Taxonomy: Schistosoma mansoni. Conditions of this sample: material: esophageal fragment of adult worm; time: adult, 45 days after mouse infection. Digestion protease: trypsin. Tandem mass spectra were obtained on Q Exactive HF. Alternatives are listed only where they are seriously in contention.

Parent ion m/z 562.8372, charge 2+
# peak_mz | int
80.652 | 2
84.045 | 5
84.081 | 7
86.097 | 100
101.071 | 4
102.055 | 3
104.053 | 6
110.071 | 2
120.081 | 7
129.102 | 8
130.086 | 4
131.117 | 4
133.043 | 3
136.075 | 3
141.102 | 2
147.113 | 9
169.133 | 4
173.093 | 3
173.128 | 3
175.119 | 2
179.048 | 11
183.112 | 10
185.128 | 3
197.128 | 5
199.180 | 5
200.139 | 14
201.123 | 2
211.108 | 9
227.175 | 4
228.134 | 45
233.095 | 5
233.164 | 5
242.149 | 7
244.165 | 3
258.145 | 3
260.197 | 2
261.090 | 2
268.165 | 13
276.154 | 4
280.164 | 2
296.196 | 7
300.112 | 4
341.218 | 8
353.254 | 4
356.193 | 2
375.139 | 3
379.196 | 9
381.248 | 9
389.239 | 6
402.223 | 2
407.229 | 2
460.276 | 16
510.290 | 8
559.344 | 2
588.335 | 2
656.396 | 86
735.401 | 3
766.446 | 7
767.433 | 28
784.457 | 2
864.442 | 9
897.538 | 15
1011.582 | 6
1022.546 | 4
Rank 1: INIQPVALEK (prob. 0.99)
Mods: none
Formula: C51H89N13O15
Intensity explained: 76%
Neutral mass: 1123.660 Da
Order not shown by the fragments: none
Marked peaks: 84.045: imm E-H2O, 84.081: imm K-NH3, 86.097: imm L/I, 101.071: imm Q, 102.055: imm E, 129.102: y1-H2O, 130.086: y1-NH3, 147.113: y1, 169.133: PV-CO internal, 185.128: AL internal, 197.128: PV internal, 200.139: a2, 211.108: b2-NH3, 228.134: b2, 242.149: IQ internal, 258.145: y2-H2O, 268.165: PVA internal, 276.154: y2, 341.218: b3, 356.193: NIQ internal, 381.248: PVAL internal, 389.239: y3, 460.276: y4, 510.290: PVALE internal, 559.344: y5, 656.396: y6, 766.446: y7-H2O, 767.433: y7-NH3, 784.457: y7, 897.538: y8, 1011.582: y9